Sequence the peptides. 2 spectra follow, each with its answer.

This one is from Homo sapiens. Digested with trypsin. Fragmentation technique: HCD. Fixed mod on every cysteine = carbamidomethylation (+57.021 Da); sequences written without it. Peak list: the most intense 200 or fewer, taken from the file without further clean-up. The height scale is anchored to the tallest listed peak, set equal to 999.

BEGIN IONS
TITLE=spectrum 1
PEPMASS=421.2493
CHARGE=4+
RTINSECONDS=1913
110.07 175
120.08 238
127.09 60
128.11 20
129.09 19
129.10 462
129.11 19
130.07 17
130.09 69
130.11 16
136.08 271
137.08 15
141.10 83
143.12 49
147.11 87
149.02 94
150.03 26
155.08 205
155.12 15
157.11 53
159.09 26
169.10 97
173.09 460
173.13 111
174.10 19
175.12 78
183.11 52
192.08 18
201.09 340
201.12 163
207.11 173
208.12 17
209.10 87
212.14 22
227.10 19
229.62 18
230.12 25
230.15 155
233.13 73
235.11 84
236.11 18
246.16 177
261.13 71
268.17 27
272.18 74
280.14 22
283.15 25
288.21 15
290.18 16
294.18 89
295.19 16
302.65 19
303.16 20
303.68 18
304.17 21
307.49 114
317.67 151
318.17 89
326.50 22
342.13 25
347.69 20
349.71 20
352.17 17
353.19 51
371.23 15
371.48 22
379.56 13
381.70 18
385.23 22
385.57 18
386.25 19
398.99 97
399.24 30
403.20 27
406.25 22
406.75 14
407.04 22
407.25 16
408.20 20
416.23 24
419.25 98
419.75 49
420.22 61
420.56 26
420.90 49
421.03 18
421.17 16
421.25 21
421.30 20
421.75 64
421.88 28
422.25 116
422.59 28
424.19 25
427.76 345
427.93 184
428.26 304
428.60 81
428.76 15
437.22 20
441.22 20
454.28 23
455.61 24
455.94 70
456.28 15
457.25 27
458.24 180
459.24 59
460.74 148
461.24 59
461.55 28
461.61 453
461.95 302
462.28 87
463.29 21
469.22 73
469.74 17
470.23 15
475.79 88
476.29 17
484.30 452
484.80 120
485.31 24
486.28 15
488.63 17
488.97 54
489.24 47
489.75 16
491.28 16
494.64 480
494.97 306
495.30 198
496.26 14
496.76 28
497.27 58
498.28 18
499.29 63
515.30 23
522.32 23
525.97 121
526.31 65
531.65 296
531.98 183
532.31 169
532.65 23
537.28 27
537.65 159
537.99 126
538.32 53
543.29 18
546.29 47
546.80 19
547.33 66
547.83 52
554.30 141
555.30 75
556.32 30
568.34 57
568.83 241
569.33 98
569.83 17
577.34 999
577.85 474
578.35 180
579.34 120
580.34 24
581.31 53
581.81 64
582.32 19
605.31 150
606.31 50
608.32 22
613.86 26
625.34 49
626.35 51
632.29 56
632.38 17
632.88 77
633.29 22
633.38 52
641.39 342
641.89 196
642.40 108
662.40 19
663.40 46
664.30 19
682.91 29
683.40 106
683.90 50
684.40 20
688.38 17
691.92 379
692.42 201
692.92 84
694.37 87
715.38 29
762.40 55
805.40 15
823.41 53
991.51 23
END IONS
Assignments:
  175.12 y1
  272.18 y2
  427.76 y7++
  484.30 y8++
  577.34 y9++
  385.23 y9+++
  641.39 y10++
  427.93 y10+++
  691.92 y11++
  461.61 y11+++
  494.64 y12+++
  371.23 y12++++
  537.65 y13+++
  201.09 b2
  715.38 b6
  157.11 y1-H2O
  419.25 y7-NH3++
  475.79 y8-NH3++
  568.83 y9-NH3++
  632.88 y10-NH3++
  682.91 y11-H2O++
  683.40 y11-NH3++
  173.09 a2
  421.25 precursor++++
  173.13 internal VT-CO
  183.11 internal VT-H2O
  201.12 internal VT
  212.14 internal TK-H2O
  230.15 internal TK
  416.23 internal TKW
  129.11 immonium R
  159.09 immonium W
  174.10 a2 M+1
  371.48 y12++++ M+1
  385.57 y9+++ M+1
  419.75 y7-NH3++ M+1
  428.26 y7++ M+1
  461.95 y11+++ M+1
  462.28 y11+++ M+2
  476.29 y8-NH3++ M+1
  484.80 y8++ M+1
  485.31 y8++ M+2
  494.97 y12+++ M+1
  495.30 y12+++ M+2
  537.99 y13+++ M+1
  538.32 y13+++ M+2
  569.33 y9-NH3++ M+1
  569.83 y9-NH3++ M+2
  577.85 y9++ M+1
  578.35 y9++ M+2
  633.38 y10-NH3++ M+1
  641.89 y10++ M+1
  642.40 y10++ M+2
  683.90 y11-NH3++ M+1
  684.40 y11-NH3++ M+2
  692.42 y11++ M+1
  692.92 y11++ M+2
Candidate peptides:
#1 AEVTKWIGVNRRPR | very strong

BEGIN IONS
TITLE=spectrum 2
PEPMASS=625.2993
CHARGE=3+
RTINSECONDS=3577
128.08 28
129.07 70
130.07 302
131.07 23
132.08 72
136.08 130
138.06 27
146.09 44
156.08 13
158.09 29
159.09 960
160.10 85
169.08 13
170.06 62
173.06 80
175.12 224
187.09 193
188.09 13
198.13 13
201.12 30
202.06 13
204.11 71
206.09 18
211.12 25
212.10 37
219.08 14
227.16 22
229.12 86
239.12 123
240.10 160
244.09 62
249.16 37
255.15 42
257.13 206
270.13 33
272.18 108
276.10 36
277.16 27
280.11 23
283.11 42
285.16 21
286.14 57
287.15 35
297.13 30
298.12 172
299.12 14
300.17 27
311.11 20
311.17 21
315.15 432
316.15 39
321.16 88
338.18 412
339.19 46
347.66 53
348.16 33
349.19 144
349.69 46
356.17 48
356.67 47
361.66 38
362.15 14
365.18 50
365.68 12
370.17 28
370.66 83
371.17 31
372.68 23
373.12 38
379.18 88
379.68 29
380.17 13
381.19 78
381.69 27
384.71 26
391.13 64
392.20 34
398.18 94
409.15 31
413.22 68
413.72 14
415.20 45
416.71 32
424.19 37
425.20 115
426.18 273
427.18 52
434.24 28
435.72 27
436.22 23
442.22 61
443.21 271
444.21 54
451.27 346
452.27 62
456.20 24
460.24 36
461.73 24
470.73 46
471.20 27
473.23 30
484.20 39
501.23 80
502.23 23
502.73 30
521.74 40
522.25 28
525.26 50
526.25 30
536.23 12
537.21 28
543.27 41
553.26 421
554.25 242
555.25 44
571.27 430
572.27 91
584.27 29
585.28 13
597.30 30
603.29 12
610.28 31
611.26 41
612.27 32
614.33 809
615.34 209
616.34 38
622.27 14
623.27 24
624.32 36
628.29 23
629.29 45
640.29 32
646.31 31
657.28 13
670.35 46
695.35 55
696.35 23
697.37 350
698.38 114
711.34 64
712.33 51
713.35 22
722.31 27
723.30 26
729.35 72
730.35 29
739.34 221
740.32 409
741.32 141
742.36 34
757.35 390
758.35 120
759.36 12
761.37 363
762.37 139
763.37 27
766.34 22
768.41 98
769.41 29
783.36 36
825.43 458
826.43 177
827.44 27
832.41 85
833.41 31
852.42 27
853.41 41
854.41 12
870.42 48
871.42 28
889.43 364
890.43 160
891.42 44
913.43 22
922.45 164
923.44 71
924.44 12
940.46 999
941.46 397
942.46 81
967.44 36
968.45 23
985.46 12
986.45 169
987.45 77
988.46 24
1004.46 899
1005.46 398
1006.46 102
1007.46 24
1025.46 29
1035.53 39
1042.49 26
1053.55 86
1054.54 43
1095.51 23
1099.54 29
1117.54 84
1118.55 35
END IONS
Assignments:
  175.12 y1
  338.18 y2
  451.27 y3
  614.33 y4
  761.37 y5
  832.41 y6
  416.71 y6++
  889.43 y7
  1004.46 y8
  502.73 y8++
  1117.54 y9
  257.13 b2
  443.21 b3
  571.27 b4
  757.35 b5
  870.42 b6
  985.46 b7
  1042.49 b8
  158.09 y1-NH3
  321.16 y2-NH3
  434.24 y3-NH3
  597.30 y4-NH3
  697.37 y5-CH4SO
  372.68 y5-NH3++
  768.41 y6-CH4SO
  384.71 y6-CH4SO++
  825.43 y7-CH4SO
  940.46 y8-CH4SO
  986.45 y8-H2O
  470.73 y8-CH4SO++
  1053.55 y9-CH4SO
  1099.54 y9-H2O
  239.12 b2-H2O
  240.10 b2-NH3
  425.20 b3-H2O
  426.18 b3-NH3
  553.26 b4-H2O
  739.34 b5-H2O
  740.32 b5-NH3
  852.42 b6-H2O
  853.41 b6-NH3
  967.44 b7-H2O
  1025.46 b8-NH3
  1095.51 b9-H2O
  543.27 a4
  729.35 a5
  129.07 internal GA
  173.06 internal DG
  201.12 internal ID-CO
  219.08 internal AM(+15.99)
  229.12 internal ID
  244.09 internal DGA
  249.16 internal YL-CO
  272.18 internal WI-CO
  276.10 internal GAM(+15.99)
  277.16 internal YL
  283.11 internal M(+15.99)Y-CO
  286.14 internal IDG
  287.15 internal QW-CO
  300.17 internal WI
  311.11 internal M(+15.99)Y
  315.15 internal QW
  391.13 internal DGAM(+15.99)
  415.20 internal WID
  424.19 internal M(+15.99)YL
  501.23 internal WQW
  629.29 internal QWQW
  136.08 immonium Y
  159.09 immonium W
  160.10 immonium W M+1
  316.15 internal QW M+1
  339.19 y2 M+1
  427.18 b3-NH3 M+1
  444.21 b3 M+1
  452.27 y3 M+1
  502.23 internal WQW M+1
  572.27 b4 M+1
  615.34 y4 M+1
  616.34 y4 M+2
  698.38 y5-CH4SO M+1
  730.35 a5 M+1
  741.32 b5-NH3 M+1
  758.35 b5 M+1
  759.36 b5 M+2
  762.37 y5 M+1
  763.37 y5 M+2
  769.41 y6-CH4SO M+1
  826.43 y7-CH4SO M+1
  827.44 y7-CH4SO M+2
  833.41 y6 M+1
  854.41 b6-NH3 M+1
  871.42 b6 M+1
  890.43 y7 M+1
  941.46 y8-CH4SO M+1
  942.46 y8-CH4SO M+2
  968.45 b7-H2O M+1
  987.45 y8-H2O M+1
  988.46 y8-H2O M+2
  1005.46 y8 M+1
  1006.46 y8 M+2
  1007.46 y8 M+3
  1054.54 y9-CH4SO M+1
  1118.55 y9 M+1
Candidate peptides:
#1 QQWQWIDGAM(+15.99)YLYR | very strong